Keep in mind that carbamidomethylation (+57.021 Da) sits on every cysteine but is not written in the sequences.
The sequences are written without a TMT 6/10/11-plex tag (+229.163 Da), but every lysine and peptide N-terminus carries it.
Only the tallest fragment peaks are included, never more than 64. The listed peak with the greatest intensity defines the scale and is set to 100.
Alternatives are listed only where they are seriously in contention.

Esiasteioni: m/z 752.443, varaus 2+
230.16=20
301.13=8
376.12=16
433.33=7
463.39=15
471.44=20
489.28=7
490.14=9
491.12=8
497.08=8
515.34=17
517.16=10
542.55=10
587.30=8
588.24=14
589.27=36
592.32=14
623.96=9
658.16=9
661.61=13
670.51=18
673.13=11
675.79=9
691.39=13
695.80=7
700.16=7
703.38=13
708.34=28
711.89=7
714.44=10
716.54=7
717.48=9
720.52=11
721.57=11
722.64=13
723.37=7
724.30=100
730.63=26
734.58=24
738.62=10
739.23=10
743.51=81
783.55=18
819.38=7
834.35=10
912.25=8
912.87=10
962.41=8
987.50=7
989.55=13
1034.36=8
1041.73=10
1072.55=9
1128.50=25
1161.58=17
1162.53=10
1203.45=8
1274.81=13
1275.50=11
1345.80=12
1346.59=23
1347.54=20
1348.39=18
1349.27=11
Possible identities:
* LQAQLEESK, probability 0.99
Modifications: only the fixed ones
Formula: C60[13C]8H116N14[15N]2O21
Bond coverage: 8 of 8
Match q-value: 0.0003
Source protein: Progesterone-induced-blocking factor 1 (PIBF1, Q8WXW3)
Protein positions: 344-352
Species: Homo sapiens
Stretches of unproven order: none
Ion assignments:
- y1, 376.12
- y2, 463.39
- b2, 471.44
- b3, 542.55
- y3, 592.32
- b4, 670.51
- y4-H2O, 703.38
- y4, 721.57
- parent-H2O++, 743.51
- b5, 783.55
- y5, 834.35
- y6, 962.41
- b7, 1041.73
- b8, 1128.50
- y8, 1161.58
- y8 M+1, 1162.53

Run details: The sample was sourced from Homo sapiens. Sample details: material: cells (streptavidin-enriched proximity-labeled proteins); genotype: doxycycline-inducible AT1R-APEX overexpression; extract: biotin-streptavidin enrichment; method: TMT multiplexed labeling, Orbitrap. Proteins were subjected to digestion with trypsin. Peptides were fragmented with CID. Low-resolution MS/MS; allow 0.5 m/z on fragment masses.